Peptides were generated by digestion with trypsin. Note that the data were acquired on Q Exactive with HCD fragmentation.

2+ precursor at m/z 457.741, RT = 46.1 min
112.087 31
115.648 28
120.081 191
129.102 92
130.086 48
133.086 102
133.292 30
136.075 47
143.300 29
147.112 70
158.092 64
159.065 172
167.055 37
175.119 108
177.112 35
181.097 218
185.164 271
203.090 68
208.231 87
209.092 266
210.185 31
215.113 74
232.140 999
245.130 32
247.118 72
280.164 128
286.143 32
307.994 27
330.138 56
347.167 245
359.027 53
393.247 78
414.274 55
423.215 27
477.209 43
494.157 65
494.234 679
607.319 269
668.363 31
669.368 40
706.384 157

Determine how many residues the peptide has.
Peptide length = 8 residues.

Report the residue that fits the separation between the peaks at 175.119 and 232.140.
Subtraction gives 57.021, which matches the residue mass of glycine (G) (57.021).

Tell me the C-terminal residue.
Residue: arginine (R).

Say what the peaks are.
232.140 y2 | 494.234 y4 | 607.319 y5 | 209.092 b2 | 347.167 y3 | 181.097 a2 | 120.081 Imm-F | 706.384 y6 | 280.164 a3 | 175.119 y1 | 215.113 y2-NH3 | 158.092 y1-NH3 | 330.138 y3-NH3 | 477.209 y4-NH3 | 112.087 Imm-R-NH3

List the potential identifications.
[Gln->pyro-Glu]-QPVIFDGR
ID confidence: secure, 99%

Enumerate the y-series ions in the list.
y1, y2, y3, y4, y5 and y6.